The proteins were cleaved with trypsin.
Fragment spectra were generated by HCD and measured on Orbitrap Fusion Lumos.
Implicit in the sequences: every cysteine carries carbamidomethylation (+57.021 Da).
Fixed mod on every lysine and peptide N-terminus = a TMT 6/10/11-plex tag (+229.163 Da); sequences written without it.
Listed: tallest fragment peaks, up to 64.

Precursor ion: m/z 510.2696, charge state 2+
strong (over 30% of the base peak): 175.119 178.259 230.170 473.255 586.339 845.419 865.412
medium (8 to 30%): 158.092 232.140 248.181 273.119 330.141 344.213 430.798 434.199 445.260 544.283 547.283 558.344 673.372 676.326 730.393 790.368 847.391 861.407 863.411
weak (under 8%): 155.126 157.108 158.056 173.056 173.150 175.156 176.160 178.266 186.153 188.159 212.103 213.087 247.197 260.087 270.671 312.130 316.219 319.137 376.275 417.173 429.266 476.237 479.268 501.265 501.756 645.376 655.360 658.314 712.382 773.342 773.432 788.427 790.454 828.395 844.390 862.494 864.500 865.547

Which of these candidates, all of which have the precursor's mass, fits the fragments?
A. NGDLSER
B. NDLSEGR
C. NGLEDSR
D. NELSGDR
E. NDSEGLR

Answer: D (NELSGDR). b and y ion matches: 4 for A, 5 for B, 4 for C, 10 for D and 4 for E.

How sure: 99%
Annotation: 157.11 y1-18, 158.09 y1-17, 173.06 internal GD, 175.12 y1, 230.17 whole tag, 260.09 internal SGD, 273.12 y2-17, 316.22 a1, 330.14 y3-17, 344.21 b1, 417.17 y4-17, 434.20 y4, 445.26 a2, 473.26 b2, 501.27 p-18^2, 501.76 p-17^2, 547.28 y5, 558.34 a3, 586.34 b3, 645.38 a4, 655.36 b4-18, 658.31 y6-18, 673.37 b4, 676.33 y6, 712.38 b5-18, 730.39 b5, 828.40 b6-17, 845.42 b6